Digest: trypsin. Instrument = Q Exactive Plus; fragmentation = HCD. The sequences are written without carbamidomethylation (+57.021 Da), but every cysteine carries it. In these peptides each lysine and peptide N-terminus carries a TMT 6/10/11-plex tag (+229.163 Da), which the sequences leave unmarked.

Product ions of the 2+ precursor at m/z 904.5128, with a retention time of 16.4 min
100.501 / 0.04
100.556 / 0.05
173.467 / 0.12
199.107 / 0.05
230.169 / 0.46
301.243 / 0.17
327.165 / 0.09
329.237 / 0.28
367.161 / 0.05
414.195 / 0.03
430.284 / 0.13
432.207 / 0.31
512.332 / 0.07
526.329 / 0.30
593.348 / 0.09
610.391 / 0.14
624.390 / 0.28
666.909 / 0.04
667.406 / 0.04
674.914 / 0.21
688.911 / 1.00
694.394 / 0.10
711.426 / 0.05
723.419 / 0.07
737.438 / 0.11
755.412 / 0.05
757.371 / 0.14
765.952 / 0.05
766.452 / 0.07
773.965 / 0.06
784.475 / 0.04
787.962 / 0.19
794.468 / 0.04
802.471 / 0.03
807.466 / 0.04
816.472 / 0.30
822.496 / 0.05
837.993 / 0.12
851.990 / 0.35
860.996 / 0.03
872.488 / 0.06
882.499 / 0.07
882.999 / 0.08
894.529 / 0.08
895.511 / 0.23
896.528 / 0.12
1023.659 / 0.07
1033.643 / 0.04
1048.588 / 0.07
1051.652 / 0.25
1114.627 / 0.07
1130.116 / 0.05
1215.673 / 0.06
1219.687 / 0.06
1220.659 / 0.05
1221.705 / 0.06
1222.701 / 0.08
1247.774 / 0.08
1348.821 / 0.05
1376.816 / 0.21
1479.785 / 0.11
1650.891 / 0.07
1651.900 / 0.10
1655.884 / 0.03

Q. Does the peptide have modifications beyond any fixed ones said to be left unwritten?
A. No, there is none to report.

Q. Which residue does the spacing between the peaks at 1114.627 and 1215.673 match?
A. Between the peaks lies a gap of 101.046, matching threonine (T), for which the residue mass is 101.048.

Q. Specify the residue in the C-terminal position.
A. Serine, i.e. S.

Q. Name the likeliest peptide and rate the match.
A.
1. VTYTKPVEPTGAS (99%)

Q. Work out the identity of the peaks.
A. 199.107 is internal PT, 230.169 is whole tag, 301.243 is a1, 327.165 is internal PTGA, 329.237 is b1, 414.195 is y5-18, 430.284 is b2, 432.207 is y5, 593.348 is b3, 624.390 is b7^2, 688.911 is b8^2, 694.394 is b4, 723.419 is internal TYTK, 737.438 is b9^2, 757.371 is y8, 787.962 is b10^2, 807.466 is b11-18^2, 816.472 is b11^2, 851.990 is b12^2, 895.511 is prec-18^2, 1023.659 is a5, 1033.643 is b5-18, 1051.652 is b5, 1114.627 is y9, 1215.673 is y10, 1247.774 is b7, 1348.821 is a8, 1376.816 is b8, 1479.785 is y12

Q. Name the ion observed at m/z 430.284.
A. The ion b2 gives the peak at m/z 430.284; it corresponds to the first 2 residues (VT), charge 1+.

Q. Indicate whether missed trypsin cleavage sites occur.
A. Missed cleavages: none.